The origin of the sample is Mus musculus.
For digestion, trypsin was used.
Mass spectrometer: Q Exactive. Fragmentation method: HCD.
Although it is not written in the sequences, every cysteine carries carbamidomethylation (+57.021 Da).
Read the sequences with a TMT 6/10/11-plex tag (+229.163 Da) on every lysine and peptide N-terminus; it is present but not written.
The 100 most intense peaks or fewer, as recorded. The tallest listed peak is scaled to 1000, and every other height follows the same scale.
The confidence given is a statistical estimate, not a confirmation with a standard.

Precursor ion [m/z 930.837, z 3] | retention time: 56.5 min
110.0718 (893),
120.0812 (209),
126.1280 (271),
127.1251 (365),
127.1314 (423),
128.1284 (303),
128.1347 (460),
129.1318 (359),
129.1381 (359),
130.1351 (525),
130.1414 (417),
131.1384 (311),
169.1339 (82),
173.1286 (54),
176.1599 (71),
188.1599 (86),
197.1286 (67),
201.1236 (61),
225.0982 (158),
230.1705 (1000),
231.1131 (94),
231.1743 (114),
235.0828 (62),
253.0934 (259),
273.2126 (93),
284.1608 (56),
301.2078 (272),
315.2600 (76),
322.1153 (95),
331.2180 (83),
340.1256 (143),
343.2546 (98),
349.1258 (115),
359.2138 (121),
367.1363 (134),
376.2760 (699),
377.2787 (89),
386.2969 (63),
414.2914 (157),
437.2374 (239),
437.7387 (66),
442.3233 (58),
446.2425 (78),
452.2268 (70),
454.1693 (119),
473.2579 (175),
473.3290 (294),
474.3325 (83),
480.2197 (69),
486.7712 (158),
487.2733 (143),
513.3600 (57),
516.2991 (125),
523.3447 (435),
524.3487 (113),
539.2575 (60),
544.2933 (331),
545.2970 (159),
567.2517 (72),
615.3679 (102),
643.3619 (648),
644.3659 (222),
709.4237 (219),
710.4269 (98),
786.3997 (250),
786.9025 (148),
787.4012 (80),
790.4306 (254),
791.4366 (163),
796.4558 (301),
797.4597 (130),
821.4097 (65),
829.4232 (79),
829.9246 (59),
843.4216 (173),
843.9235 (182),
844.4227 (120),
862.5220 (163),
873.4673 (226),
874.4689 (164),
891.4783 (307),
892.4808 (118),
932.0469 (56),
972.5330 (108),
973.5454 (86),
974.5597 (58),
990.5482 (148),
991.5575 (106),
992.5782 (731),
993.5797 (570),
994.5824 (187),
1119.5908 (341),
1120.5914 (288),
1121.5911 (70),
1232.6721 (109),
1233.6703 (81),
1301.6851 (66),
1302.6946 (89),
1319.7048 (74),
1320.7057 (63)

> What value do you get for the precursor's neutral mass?
2789.489 Da, calculated as (m/z − 1.00728) × 3.

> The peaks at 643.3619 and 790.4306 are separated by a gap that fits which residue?
The separation is 147.0687, consistent with phenylalanine (F) at residue mass 147.0684.

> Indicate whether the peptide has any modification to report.
Modifications to report: none.

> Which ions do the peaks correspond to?
230.1705 intact tag; 110.0718 H immonium; 992.5782 y6; 376.2760 y1; 643.3619 b4; 993.5797 y6 isotope; 130.1351 reporter; 128.1347 reporter; 523.3447 y2; 127.1314 reporter; 130.1414 reporter; 127.1251 reporter; 129.1381 reporter; 129.1318 reporter; 1119.5908 b8; 544.2933 b3; 131.1384 reporter; 891.4783 b6; 128.1284 reporter; 796.4558 y4; 1120.5914 b8 isotope; 126.1280 reporter; 253.0934 int. HD; 790.4306 b5; 786.3997 b12 2+; 873.4673 b6-H2O; 644.3659 b4 isotope; 709.4237 y3; 120.0812 F immonium; 994.5824 y6 2nd isotope; 843.9235 b13 2+ isotope; 473.2579 b2; 843.4216 b13 2+; 874.4689 b6-H2O isotope; 791.4366 b5 isotope; 545.2970 b3 isotope; 225.0982 int. SH; 786.9025 b12 2+ isotope; 990.5482 b7; 340.1256 int. SHD; 367.1363 int. HDN; 797.4597 y4 isotope; 516.2991 a3; 359.2138 b1; 844.4227 b13 2+ 2nd isotope; 454.1693 int. SHDN; 892.4808 b6 isotope; 231.1743 intact tag isotope; 524.3487 y2 isotope; 1232.6721 b9; 972.5330 b7-H2O; 991.5575 b7 isotope; 615.3679 a4; 710.4269 y3 isotope; 322.1153 int. SHD-H2O; 377.2787 y1 isotope; 1302.6946 b10-H2O isotope; 331.2180 a1; 169.1339 int. PV-CO; 1233.6703 b9 isotope; 787.4012 b12 2+ 2nd isotope; 1319.7048 b10; 1121.5911 b8 2nd isotope; 480.2197 int. HDNI; 197.1286 int. PV; 1301.6851 b10-H2O; 1320.7057 b10 isotope; 201.1236 int. TV; 284.1608 int. PVS; 173.1286 int. TV-CO

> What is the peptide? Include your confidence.
ENAVFTVELSHDNIPVSWFK [99%]